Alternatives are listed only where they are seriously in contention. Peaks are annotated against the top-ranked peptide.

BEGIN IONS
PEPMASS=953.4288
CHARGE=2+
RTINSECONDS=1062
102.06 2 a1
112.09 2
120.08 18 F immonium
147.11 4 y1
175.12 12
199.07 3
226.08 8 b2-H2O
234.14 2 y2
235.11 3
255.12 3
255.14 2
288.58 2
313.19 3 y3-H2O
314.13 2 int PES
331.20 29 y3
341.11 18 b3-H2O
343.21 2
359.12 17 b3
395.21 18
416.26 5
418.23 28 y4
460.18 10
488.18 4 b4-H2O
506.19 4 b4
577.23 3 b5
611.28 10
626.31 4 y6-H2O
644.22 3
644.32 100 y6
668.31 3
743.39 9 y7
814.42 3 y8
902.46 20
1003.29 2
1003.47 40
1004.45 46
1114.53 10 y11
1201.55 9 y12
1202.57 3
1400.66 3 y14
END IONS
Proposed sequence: ENDFAQSGQDAVPESPSK, probability 0.99
PTMs: none
Elemental formula: C79H120N22O33
Calculated monoisotopic mass: 1904.8388 Da
Cleavages seen: 12 of 17
Order not fixed by the main ion series: E1-D3, G8-D10, P13-E14

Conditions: Sample: Homo sapiens. The sample was digested using trypsin. Fragmentation technique: HCD.